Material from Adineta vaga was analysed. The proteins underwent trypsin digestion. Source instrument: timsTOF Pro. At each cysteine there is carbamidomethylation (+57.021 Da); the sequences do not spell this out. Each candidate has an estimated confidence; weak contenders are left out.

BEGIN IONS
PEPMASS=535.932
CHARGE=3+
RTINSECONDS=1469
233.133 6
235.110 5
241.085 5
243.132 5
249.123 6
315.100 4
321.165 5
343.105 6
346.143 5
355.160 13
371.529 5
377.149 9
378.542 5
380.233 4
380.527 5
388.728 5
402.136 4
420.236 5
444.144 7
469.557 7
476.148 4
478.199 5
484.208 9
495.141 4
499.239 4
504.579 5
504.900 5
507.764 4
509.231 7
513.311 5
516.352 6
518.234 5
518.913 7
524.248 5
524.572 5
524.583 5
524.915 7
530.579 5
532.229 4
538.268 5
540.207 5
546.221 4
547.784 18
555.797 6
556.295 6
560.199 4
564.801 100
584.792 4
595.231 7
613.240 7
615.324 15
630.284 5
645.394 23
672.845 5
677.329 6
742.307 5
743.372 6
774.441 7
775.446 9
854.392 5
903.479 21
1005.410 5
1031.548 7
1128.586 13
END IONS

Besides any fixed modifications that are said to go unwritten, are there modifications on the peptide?
No.

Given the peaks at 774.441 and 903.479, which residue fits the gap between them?
The spacing of 129.038 matches glutamate (E), whose residue mass is 129.043.

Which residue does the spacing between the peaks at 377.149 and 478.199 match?
They sit 101.050 apart, and that matches threonine (T) (residue mass 101.048).

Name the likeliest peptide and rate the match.
NDFTPQEEEQIKK
Conf.: confident

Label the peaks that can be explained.
int FT = 249.12; int PQE = 355.16; b3 = 377.15; b4 = 478.20; int PQEE = 484.21; y8-NH3²⁺ = 507.76; y4 = 516.35; y9-H2O²⁺ = 555.80; y9-NH3²⁺ = 556.30; y9²⁺ = 564.80; y10²⁺ = 615.32; y5 = 645.39; y6 = 774.44; y7 = 903.48; y8 = 1031.55; y9 = 1128.59

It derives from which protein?
S-phase kinase-associated protein 1 (XAT740_LOCUS47086, A0A816AJN2, Adineta ricciae), residues 143 to 155 (not unique: other genes encoding it, 6).